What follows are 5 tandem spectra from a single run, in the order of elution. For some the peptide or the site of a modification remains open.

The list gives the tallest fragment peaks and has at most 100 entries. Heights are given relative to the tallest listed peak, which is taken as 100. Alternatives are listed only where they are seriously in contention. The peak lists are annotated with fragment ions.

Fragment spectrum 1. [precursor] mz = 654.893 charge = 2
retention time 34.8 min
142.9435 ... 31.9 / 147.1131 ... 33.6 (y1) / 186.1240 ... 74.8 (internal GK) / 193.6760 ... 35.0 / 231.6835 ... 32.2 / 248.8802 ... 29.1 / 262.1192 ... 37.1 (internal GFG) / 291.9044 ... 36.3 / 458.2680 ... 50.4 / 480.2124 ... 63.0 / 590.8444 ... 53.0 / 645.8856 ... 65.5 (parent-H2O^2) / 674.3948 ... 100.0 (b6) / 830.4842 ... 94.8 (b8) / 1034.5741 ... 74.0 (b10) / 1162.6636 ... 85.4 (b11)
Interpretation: RFVTAVVGFGKK
Posterior probability: 0.90
Bonds covered: 4 of 11 | Protein match: Small ribosomal subunit protein eS30z/eS30y/eS30x (RPS30A, P49689) | Position in protein: 43-54 | Protein's organism: Arabidopsis thaliana | Observed mass: 1307.771 Da

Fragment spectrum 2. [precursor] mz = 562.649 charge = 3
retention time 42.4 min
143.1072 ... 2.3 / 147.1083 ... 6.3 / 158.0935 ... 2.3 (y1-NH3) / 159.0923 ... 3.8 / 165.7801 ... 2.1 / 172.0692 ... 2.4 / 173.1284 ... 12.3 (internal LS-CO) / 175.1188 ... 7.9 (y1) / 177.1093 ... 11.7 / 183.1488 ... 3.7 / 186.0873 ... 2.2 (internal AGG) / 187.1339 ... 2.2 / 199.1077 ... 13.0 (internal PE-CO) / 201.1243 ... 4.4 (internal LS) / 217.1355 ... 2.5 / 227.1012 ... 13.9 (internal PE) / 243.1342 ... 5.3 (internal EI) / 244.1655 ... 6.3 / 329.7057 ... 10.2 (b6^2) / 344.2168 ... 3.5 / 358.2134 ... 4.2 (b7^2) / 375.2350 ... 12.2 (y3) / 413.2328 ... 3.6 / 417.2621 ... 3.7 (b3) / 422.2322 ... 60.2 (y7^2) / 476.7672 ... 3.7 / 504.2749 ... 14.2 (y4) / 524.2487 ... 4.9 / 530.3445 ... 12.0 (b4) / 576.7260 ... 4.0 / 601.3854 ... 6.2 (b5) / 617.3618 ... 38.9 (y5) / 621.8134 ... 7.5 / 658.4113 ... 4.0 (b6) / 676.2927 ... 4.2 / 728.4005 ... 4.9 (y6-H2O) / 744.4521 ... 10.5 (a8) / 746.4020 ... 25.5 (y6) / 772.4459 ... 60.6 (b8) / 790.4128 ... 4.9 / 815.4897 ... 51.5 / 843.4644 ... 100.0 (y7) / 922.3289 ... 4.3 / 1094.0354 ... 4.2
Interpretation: RFLIAGGGAPEIELSR
Posterior probability: 0.99
Bonds covered: 12 of 15 | Observed mass: 1684.925 Da

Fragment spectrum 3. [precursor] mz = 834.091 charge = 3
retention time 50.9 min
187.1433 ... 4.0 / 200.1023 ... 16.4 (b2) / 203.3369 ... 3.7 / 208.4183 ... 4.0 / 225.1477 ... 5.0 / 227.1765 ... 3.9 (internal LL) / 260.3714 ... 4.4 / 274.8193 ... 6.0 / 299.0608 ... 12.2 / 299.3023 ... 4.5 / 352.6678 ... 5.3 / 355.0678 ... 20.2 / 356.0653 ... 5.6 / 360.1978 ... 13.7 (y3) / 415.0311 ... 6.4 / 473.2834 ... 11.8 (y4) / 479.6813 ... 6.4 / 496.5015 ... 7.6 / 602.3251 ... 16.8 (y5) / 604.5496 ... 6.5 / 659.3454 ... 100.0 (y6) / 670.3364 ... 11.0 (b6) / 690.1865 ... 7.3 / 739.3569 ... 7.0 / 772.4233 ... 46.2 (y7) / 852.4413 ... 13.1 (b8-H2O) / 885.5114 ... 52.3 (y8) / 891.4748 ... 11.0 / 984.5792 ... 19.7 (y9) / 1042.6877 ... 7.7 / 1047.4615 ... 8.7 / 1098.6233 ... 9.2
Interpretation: AQVEELTVDEEC(+57.02)LVLLGEIGQR
Posterior probability: 0.90
Bonds covered: 9 of 21 | Observed mass: 2499.251 Da

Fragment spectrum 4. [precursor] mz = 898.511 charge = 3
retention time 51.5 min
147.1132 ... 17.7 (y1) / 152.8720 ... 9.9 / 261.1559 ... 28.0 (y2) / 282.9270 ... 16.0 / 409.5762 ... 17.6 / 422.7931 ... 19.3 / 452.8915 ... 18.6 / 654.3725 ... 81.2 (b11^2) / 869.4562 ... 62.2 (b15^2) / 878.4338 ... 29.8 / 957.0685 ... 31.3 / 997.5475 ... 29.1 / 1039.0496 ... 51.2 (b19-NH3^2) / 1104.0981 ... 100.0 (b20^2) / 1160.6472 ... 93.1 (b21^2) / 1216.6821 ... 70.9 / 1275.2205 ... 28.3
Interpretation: RQRPLLIVSEDVESDALATLILNK
Posterior probability: 0.90
Bonds covered: 6 of 23 | Observed mass: 2692.511 Da

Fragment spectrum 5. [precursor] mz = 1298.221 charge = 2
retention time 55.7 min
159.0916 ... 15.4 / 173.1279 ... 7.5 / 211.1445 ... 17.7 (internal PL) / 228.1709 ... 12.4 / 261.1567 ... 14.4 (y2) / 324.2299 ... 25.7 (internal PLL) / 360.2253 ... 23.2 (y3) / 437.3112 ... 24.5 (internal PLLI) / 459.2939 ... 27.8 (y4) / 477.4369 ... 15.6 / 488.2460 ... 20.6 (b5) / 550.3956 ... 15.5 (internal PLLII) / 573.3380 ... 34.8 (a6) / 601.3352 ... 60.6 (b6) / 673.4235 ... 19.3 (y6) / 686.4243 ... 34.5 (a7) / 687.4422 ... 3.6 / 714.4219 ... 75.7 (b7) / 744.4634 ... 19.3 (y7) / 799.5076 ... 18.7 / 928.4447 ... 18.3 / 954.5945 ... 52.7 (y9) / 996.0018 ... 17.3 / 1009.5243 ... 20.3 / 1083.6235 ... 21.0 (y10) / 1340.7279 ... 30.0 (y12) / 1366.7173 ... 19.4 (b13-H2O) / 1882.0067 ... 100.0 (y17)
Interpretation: GGYPLLIIAEDIEQEPLATLVVNK
Posterior probability: 0.45
Could also be: GGYPLLILAEDIEQEPLATLVVNK, probability 0.45
Mass alone cannot separate the I and L versions.
Observed mass: 2594.427 Da

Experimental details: Source organism: Arabidopsis thaliana. Enzymatic digestion was performed using trypsin.